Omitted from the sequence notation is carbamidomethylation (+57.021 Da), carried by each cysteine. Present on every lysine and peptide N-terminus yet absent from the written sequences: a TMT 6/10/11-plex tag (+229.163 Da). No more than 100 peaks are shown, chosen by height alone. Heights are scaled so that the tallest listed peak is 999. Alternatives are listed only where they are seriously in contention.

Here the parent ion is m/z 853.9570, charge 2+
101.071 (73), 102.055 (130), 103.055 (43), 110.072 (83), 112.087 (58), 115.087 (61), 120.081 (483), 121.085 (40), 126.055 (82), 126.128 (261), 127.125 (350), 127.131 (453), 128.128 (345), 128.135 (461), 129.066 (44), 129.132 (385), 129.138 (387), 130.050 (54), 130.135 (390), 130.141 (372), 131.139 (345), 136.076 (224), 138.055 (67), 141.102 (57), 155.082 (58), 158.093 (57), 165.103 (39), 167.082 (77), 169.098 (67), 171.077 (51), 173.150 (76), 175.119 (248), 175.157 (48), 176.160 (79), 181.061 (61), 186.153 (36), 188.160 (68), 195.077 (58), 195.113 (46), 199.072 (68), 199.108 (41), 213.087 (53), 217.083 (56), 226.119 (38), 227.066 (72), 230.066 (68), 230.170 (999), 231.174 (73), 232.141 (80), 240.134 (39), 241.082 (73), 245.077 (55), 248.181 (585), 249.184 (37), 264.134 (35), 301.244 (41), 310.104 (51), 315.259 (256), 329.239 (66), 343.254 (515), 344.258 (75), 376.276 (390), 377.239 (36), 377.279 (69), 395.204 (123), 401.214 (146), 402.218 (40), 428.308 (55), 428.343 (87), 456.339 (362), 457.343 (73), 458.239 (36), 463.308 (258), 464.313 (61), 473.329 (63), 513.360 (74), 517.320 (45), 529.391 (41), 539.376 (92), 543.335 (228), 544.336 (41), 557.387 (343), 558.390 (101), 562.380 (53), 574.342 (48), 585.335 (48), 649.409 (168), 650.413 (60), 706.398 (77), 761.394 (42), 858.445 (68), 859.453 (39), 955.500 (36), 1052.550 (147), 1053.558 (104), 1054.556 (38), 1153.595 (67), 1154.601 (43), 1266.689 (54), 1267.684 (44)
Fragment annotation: 175.119: y1, 401.214: y3, 343.254: b1, 456.339: b2, 557.387: b3, 158.093: y1-NH3, 761.394: y7-H3PO4, 858.445: y8-H3PO4, 955.500: y9-H3PO4, 1052.550: y10-H3PO4, 1153.595: y11-H3PO4, 1266.689: y12-H3PO4, 539.376: b3-H2O, 315.259: a1, 428.343: a2, 529.391: a3, 102.055: E immonium, 112.087: R-NH3 immonium, 230.170: whole tag, 126.128: tag reporter, 127.125: tag reporter, 127.131: tag reporter, 128.128: tag reporter, 128.135: tag reporter, 129.132: tag reporter, 129.138: tag reporter, 130.135: tag reporter, 130.141: tag reporter, 131.139: tag reporter, 231.174: whole tag isotope, 344.258: b1 isotope, 402.218: y3 isotope, 457.343: b2 isotope, 558.390: b3 isotope, 859.453: y8-H3PO4 isotope, 1053.558: y10-H3PO4 isotope, 1054.556: y10-H3PO4 2nd isotope, 1154.601: y11-H3PO4 isotope, 1267.684: y12-H3PO4 isotope
Interpretation: LITPPPPPPS(+79.97)PER, confident
Precursor mass error: -0.7 ppm; Matched intensity: 60%; Bond coverage: 5 of 12; Protein: Proline-rich protein 11 (PRR11, Q96HE9); Position in protein: 31-43; Organism: Homo sapiens; Measured neutral mass: 1705.899 Da

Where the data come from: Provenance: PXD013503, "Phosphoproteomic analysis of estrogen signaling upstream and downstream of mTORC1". This one is from Homo sapiens. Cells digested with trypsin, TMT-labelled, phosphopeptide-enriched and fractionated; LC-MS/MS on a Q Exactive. Conditions of this sample: strain: MCF-7; material: cells; mixed conditions: estrogen; estrogen plus rapamycin. The mass spectrometer was Q Exactive.